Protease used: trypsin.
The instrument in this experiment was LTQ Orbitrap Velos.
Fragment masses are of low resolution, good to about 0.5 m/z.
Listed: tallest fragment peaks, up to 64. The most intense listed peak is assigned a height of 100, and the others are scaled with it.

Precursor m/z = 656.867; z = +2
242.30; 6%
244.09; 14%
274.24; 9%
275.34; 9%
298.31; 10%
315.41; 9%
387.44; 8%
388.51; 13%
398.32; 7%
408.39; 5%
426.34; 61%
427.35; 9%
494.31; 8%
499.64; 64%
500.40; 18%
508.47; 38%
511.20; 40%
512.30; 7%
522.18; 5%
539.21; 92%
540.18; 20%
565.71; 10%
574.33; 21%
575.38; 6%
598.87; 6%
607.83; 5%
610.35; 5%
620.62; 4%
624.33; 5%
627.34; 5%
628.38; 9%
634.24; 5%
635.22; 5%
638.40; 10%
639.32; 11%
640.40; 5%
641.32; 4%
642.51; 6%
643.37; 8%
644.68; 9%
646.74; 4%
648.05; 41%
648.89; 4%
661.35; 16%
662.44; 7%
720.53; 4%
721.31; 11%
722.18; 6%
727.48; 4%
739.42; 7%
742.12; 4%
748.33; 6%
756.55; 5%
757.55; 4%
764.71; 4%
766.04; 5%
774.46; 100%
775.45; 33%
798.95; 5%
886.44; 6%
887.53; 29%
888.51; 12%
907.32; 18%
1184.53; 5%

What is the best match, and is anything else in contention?
(-17.03)-QADQIISWLKK
Probability: 99%

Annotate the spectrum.
y4 at 574.33, y5 at 661.35, y6 at 774.46, y7 at 887.53, y8++ at 508.47, y9++ at 565.71, b5 at 539.21, b7 at 739.42, y5-H2O at 643.37, y6-H2O at 756.55, b5-NH3 at 522.18, b6-H2O at 634.24, b7-H2O at 721.31, b8-H2O at 907.32, a5 at 511.20, a6 at 624.33, parent-H2O++ at 648.05, b5 iso1 at 540.18, y4 iso1 at 575.38, y5 iso1 at 662.44, b7-H2O iso1 at 722.18, y6 iso1 at 775.45, y7 iso1 at 888.51

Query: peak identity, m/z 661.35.
m/z 661.35 is due to y5, that is, the last 5 residues (SWLKK), charge 1+.

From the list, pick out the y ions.
y4, y5, y6, y7, y8 and y9.

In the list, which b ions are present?
b5 and b7.

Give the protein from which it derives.
Protein disulfide-isomerase (BEMITA_LOCUS9406, A0A9P0AFJ2), residues 120 to 130.